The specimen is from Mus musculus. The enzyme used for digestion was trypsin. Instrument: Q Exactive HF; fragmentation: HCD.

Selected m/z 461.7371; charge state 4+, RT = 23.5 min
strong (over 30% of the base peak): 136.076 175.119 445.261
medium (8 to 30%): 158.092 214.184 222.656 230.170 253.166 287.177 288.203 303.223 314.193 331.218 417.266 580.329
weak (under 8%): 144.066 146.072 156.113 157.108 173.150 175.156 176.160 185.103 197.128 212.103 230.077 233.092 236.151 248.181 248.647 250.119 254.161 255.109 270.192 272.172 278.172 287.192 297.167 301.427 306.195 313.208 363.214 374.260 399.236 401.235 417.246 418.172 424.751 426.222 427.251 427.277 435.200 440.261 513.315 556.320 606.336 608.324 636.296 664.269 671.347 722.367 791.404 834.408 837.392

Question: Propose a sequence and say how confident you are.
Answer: (tmt)-TNYNDRYDEIRR
Match probability: 0.99

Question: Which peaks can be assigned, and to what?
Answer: 136.076 immonium Y, 157.108 y1-H2O, 158.092 y1-NH3, 175.119 y1, 222.656 y3++, 230.077 internal-ND, 230.170 intact tag, 270.192 internal-IR, 278.172 y4-H2O++, 287.177 y4++, 303.223 a1, 313.208 y2-H2O, 314.193 y2-NH3, 331.218 b1, 399.236 internal-EIR, 417.266 a2, 426.222 y6++, 427.251 b2-H2O, 427.277 y3-NH3, 435.200 internal-DRY, 445.261 b2, 556.320 y4-NH3, 580.329 a3, 608.324 b3, 636.296 b8++, 671.347 y5-NH3, 722.367 b4, 834.408 y6-NH3, 837.392 b5

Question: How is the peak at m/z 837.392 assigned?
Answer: The peak at m/z 837.392 is the ion b5, which here means the first 5 residues (TNYND), charge 1+.

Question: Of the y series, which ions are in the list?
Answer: y1, y3, y4 and y6.